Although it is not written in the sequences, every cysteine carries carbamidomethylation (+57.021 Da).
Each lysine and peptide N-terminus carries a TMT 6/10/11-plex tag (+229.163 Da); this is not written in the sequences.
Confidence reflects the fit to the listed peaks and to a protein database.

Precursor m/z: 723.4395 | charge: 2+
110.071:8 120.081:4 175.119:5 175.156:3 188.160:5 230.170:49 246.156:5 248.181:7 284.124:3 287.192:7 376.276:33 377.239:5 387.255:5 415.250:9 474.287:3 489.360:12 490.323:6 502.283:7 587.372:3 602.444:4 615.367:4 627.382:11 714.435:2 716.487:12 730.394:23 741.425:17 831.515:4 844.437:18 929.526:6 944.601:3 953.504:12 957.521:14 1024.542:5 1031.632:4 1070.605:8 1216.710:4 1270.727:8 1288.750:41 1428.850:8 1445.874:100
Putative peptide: GQSLDNLIK
Probability: 0.99
Modifications: only the fixed ones; Elemental formula: C58[13C]8H114N14[15N]2O19; Precursor error: -0.7 ppm; Measured neutral mass: 1444.864 Da; Residues whose order the peaks leave open: none
Annotation: 230.17 = cleaved tag, 287.19 = b1, 376.28 = y1, 387.26 = a2, 415.25 = b2, 474.29 = a3, 489.36 = y2, 502.28 = b3, 587.37 = a4, 602.44 = y3, 615.37 = b4, 714.44 = precursor-H2O^2, 716.49 = y4, 730.39 = b5, 831.52 = y5, 844.44 = b6, 929.53 = a7, 944.60 = y6, 957.52 = b7, 1031.63 = y7, 1070.61 = b8, 1445.87 = precursor

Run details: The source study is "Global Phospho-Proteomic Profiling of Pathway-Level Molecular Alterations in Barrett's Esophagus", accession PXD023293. Species: Homo sapiens. Recorded for this sample: material: esophageal biopsy; multiplexed: Barrett's esophagus, paired adjacent normal and non-Barrett's control biopsies. Peptides were produced with trypsin as the protease. Instrument: Q Exactive HF-X. Note that fragments of known charge are reported as if singly charged.